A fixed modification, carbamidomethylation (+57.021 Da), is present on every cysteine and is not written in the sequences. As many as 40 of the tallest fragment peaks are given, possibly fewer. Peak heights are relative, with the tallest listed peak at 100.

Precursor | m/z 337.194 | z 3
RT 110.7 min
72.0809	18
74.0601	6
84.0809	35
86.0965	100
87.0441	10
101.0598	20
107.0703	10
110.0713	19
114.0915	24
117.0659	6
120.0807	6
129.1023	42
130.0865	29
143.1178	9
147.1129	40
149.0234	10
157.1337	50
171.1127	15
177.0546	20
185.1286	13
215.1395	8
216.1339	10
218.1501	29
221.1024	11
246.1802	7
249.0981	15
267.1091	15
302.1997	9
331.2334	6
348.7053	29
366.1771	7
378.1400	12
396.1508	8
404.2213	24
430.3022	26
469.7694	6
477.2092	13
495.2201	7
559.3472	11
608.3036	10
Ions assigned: y1 +K 147.1129 | y1^2+ 74.0601 | y2 +A 218.1501 | y3 +I 331.2334 | y4 +V 430.3022 | y5 +E 559.3472 | y6^2+ +H 348.7053 | y8^2+ +LE 469.7694 | b2 +AL 185.1286 | y1-18 129.1023 | y1-17 130.0865 | y7-18^2+ 404.2213 | a2 157.1337 | int. EH-18 249.0981 | int. EH 267.1091 | int. HEV 366.1771 | int. EHE-18 378.1400 | int. EHE 396.1508 | int. EHEV 495.2201 | Imm-V 72.0809 | Imm-K-17 84.0809 | Imm-L/I 86.0965 | Imm-H 110.0713
Plausible peptides: {"ALEHEVIAK": "99%"}
Chemical formula: C45H76N12O14
Calculated monoisotopic mass: 1008.5604 Da
Species: Helicobacter pylori

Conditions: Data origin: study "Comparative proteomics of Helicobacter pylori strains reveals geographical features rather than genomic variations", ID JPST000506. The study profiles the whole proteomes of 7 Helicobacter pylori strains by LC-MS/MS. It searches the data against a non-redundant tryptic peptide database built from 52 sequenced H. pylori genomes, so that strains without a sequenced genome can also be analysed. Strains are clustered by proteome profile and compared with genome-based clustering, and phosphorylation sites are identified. Experimental condition: organism: Helicobacter pylori. Digested with trypsin.